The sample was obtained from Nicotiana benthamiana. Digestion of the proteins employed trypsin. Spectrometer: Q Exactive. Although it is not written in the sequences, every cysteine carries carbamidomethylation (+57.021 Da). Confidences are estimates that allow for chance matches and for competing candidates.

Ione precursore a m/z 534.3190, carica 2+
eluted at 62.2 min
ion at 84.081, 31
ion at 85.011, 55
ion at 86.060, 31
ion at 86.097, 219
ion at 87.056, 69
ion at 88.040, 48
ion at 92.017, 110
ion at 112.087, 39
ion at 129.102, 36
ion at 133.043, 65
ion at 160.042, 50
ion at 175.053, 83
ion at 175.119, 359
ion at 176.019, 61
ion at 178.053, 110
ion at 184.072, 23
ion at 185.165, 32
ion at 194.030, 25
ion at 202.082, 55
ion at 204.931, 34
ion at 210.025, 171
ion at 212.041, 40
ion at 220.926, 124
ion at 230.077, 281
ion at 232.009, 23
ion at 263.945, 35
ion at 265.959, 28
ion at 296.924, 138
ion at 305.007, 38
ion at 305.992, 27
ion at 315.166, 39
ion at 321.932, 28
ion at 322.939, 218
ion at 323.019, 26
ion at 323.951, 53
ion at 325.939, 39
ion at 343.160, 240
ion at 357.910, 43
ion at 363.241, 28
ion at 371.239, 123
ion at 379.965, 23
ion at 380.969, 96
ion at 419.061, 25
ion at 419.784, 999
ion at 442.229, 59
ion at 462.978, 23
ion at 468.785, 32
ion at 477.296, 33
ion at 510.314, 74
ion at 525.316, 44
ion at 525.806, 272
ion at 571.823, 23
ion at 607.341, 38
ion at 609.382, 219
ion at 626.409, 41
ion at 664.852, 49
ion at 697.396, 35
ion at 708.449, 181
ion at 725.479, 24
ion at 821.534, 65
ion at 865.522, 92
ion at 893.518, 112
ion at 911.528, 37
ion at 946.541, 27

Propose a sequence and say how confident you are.
1. NDLVVRPVR | 0.99

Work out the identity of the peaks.
419.784 y7^2 | 175.119 y1 | 230.077 b2 | 525.806 p-NH3^2 | 343.160 b3 | 86.097 L/I immonium | 609.382 y5-NH3 | 708.449 y6-NH3 | 371.239 y3 | 893.518 b8 | 865.522 a8 | 510.314 y4-NH3 | 87.056 a1 | 821.534 y7-NH3 | 442.229 b4 | 202.082 a2 | 88.040 D immonium | 525.316 p-H2O^2 | 626.409 y5 | 315.166 a3 | 112.087 R-NH3 immonium | 697.396 b6 | 477.296 y8^2 | 468.785 y8-NH3^2 | 363.241 y6^2 | 725.479 y6

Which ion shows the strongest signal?
The peak at m/z 419.784 is the ion y7^2, which here means the last 7 residues (LVVRPVR), charge 2+.

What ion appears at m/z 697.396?
Ion: b6. m/z: 697.396. Corresponds to the first 6 residues (NDLVVR), charge 1+.

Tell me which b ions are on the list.
b2, b3, b4, b6 and b8.